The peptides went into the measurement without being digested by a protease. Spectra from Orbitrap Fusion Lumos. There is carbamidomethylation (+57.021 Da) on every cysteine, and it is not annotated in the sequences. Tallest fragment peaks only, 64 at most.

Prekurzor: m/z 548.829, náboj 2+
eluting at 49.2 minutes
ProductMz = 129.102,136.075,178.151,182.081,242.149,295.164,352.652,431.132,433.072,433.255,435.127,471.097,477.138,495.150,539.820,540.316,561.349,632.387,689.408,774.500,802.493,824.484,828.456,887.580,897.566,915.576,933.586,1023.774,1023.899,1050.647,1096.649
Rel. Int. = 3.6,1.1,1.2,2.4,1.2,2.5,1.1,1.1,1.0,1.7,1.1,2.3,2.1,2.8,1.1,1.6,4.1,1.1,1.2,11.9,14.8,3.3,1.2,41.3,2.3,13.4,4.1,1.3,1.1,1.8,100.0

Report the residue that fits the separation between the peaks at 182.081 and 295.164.
It works out to 113.083, which fits leucine or isoleucine (L/I) (residue mass 113.084).

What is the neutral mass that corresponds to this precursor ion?
That works out to 1095.643 Da: (m/z − 1.00728) × 2.

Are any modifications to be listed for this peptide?
No, none to report.

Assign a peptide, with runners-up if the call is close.
RLYKAGLLY
How sure: 0.99

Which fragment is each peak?
- prec, 1096.649
- a8, 887.580
- b7, 802.493
- b8, 915.576
- a7, 774.500
- b4, 561.349
- y2, 295.164
- y1, 182.081
- b8-H2O, 897.566
- b3, 433.255
- prec-NH3++, 540.316
- AGL internal, 242.149
- b6, 689.408
- b5, 632.387
- prec-H2O++, 539.820
- immonium Y, 136.075

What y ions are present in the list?
y1 and y2.

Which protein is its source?
Valine--tRNA ligase, mitochondrial (VARS2, Q5ST30), residues 263 to 271.